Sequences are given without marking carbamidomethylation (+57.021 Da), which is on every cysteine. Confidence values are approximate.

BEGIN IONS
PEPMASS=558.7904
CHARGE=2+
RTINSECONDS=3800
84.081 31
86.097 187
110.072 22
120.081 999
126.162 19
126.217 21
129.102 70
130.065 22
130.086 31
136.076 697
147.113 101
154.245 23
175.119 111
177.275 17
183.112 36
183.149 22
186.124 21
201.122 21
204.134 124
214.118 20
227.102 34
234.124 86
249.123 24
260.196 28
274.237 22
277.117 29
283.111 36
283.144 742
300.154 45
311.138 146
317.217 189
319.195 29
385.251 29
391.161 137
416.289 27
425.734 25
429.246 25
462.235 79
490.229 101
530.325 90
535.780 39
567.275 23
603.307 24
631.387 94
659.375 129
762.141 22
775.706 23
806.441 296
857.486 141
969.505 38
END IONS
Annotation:
m/z 147.113: y1 +K
m/z 204.134: y2 +G
m/z 317.217: y3 +L
m/z 416.289: y4 +V
m/z 530.325: y5 +N
m/z 659.375: y6 +E
m/z 806.441: y7 +F
m/z 969.505: y8 +Y
m/z 311.138: b2 +FY
m/z 129.102: y1-H2O
m/z 130.086: y1-NH3
m/z 186.124: y2-H2O
m/z 283.144: a2
m/z 214.118: NV internal
m/z 249.123: FE-CO internal
m/z 277.117: FE internal
m/z 391.161: FEN internal
m/z 490.229: FENV internal
m/z 84.081: K-NH3 immonium
m/z 86.097: L/I immonium
m/z 120.081: F immonium
m/z 136.076: Y immonium
Call: FYFENVLGK
Chance of being right: 0.99
Alternative assignments: none
Monoisotopic mass: 1115.5651 Da; Mass error: +1.0 ppm; Explained intensity: 79%; Backbone bonds with an ion: 8 of 8; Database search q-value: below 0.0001; Protein: Calcium/calmodulin-dependent protein kinase type II alpha chain (CaMKII, Q00168); Species: Drosophila melanogaster; Observed mass: 1115.566 Da

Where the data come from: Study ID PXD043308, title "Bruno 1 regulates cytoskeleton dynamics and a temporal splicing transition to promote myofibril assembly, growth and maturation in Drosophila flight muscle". Taxonomy: Drosophila melanogaster. Sample details: material: flight muscle. The digestion used trypsin. The spectra come from Q Exactive HF, and fragmentation was by HCD.